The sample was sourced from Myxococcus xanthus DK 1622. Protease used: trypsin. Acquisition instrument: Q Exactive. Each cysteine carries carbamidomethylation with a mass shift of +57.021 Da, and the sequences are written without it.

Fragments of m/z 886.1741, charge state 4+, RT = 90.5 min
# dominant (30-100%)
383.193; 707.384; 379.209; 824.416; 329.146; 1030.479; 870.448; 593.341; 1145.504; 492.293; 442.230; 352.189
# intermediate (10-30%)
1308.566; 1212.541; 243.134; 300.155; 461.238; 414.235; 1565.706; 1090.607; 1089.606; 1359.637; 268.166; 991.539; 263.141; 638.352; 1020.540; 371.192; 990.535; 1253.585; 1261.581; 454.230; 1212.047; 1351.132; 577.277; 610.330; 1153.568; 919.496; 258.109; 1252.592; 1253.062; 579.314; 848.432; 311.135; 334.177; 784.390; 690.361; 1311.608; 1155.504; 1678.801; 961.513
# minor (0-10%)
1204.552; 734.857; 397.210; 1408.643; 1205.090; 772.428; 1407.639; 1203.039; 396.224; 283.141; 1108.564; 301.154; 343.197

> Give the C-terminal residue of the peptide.
Arginine, written R.

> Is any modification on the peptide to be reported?
The answer is no.

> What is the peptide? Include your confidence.
IEGAAPVADPVVNTNYDHLGTVYDCYNTLFGR
Confidence in the match: 99%

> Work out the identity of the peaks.
383.19: internal-PVAD | 707.38: y6 | 379.21: y3 | 824.42: b9 | 329.15: internal-EGAA | 1030.48: y8 | 870.45: y7 | 593.34: y5 | 1145.50: y9 | 492.29: y4 | 442.23: b5 | 1308.57: y10 | 1212.54: y20^2 isotope | 243.13: b2 | 300.16: b3 | 414.24: a5 | 1565.71: y13 | 1359.64: y23^2 | 268.17: internal-APV | 263.14: internal-VY | 638.35: b7 | 1020.54: b11 | 371.19: b4 | 1261.58: y21^2 | 1212.05: y20^2 | 1351.13: y23-NH3^2 | 258.11: internal-EGA | 1253.06: y21-NH3^2 | 579.31: internal-PVADPV | 690.36: y6-NH3 | 1678.80: y14 | 1408.64: y24-NH3^2 | 1407.64: y11 | 1203.04: y20-H2O^2 | 1108.56: b22-H2O^2 | 343.20: a4

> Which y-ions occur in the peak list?
y3, y4, y5, y6, y7, y8, y9, y10, y11, y13, y14, y20, y21 and y23.